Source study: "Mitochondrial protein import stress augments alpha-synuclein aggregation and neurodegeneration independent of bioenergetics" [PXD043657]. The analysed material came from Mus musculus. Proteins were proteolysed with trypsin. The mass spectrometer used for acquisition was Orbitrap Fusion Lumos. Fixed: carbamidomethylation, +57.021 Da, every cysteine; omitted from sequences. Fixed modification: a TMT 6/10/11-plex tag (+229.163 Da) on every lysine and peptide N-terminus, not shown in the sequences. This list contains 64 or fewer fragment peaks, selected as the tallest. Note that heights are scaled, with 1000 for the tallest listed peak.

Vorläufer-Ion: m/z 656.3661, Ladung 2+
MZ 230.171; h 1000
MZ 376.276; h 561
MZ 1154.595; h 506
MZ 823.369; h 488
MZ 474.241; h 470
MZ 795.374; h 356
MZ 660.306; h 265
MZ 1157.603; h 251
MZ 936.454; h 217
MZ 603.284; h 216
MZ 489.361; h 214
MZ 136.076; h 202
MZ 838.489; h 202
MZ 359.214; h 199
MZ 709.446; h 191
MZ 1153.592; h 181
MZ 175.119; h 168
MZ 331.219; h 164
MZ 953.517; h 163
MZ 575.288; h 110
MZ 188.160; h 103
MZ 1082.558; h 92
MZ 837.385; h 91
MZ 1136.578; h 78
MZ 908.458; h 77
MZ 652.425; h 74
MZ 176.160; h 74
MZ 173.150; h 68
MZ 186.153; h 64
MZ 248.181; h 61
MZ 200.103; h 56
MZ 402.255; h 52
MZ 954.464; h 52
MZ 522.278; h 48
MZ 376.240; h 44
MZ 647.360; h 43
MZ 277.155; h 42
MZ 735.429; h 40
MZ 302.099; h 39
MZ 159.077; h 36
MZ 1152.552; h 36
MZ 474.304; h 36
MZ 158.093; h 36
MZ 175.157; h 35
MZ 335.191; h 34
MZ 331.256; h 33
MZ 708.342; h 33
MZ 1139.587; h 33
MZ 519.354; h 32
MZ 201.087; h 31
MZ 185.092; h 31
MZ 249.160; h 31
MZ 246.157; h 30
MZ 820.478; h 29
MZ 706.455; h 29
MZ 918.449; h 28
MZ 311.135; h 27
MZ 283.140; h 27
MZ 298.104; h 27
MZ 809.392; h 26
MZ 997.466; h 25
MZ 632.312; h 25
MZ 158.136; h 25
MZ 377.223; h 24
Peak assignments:
mz,ion
376.28,y1
489.36,y2
652.43,y3
709.45,y4
838.49,y5
953.52,y6
359.21,b1
474.24,b2
603.28,b3
660.31,b4
823.37,b5
936.45,b6
820.48,y5-H2O
918.45,b6-H2O
331.22,a1
575.29,a3
632.31,a4
795.37,a5
908.46,a6
647.36,precursor-H2O++
249.16,int. YI-CO
277.16,int. YI
302.10,int. DEG
136.08,immonium Y
230.17,intact tag
Suggested sequence: EDEGYIK
P(correct): 99%
Mods: only the fixed ones
Formula: C53[13C]8H96N10[15N]2O19
Calculated mass: 1310.7124 Da
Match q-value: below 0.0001
Source protein: Potassium voltage-gated channel subfamily A member 2 (Kcna2, P63141)
Location: 128-134
Neutral mass: 1310.718 Da
Residues the ladder does not order: none